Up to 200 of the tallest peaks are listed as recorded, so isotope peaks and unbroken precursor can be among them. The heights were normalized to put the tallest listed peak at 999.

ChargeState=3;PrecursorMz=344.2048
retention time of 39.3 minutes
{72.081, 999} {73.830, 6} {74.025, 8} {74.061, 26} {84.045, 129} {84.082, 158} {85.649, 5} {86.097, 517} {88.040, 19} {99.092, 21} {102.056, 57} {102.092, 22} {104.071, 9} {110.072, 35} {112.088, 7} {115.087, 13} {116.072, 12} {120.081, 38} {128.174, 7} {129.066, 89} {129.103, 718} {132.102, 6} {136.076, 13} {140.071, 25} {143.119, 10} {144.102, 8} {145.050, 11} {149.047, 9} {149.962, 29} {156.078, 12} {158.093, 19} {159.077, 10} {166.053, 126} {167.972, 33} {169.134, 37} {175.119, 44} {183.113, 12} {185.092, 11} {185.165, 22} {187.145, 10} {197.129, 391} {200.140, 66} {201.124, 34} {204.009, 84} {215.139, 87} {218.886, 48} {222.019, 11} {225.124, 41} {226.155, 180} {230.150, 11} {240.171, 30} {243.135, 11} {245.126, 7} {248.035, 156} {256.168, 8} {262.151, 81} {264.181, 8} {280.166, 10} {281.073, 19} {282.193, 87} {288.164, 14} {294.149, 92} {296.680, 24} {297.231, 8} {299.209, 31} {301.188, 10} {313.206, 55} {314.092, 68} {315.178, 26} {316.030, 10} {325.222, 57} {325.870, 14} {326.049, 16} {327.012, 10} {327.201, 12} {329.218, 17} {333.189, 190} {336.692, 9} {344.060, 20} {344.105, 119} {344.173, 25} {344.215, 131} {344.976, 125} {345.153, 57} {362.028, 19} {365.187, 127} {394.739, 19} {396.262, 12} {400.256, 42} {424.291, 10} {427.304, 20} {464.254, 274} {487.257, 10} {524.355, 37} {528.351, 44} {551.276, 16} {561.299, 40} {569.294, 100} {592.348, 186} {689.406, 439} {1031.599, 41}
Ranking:
1. EIVPKVAKM[Oxidation], probability 99%
Mods: oxidation on M9; Mass error: +3.2 ppm; Bond coverage: 8 of 8; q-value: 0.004; Protein: HBS1-like protein (HBS1L, Q9Y450); Protein positions: 157-165; Taxon: Homo sapiens; Neutral mass: 1029.593 Da
Labelled peaks:
m/z 166.053: y1
m/z 294.149: y2
m/z 365.187: y3
m/z 464.254: y4
m/z 592.348: y5
m/z 296.680: y5^2
m/z 689.406: y6
m/z 394.739: y7^2
m/z 301.188: y8^3
m/z 243.135: b2
m/z 230.150: y2-CH4SO
m/z 400.256: y4-CH4SO
m/z 528.351: y5-CH4SO
m/z 288.164: y5-NH3^2
m/z 336.692: y6-NH3^2
m/z 225.124: b2-H2O
m/z 102.056: a1
m/z 215.139: a2
m/z 169.134: int. VP-CO
m/z 197.129: int. VP
m/z 200.140: int. AK
m/z 226.155: int. PK
m/z 299.209: int. KVA
m/z 325.222: int. VPK
m/z 396.262: int. PKVA
m/z 424.291: int. VPKV
m/z 427.304: int. KVAK
m/z 524.355: int. PKVAK
m/z 72.081: V immonium
m/z 84.045: E-H2O immonium
m/z 84.082: K-NH3 immonium
m/z 86.097: L/I immonium

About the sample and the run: Sample species: Homo sapiens. Recorded for this sample: extract: MHC class I immunoprecipitated peptides. Enzyme field: none; sample not digested. MS instrument: orbitrap.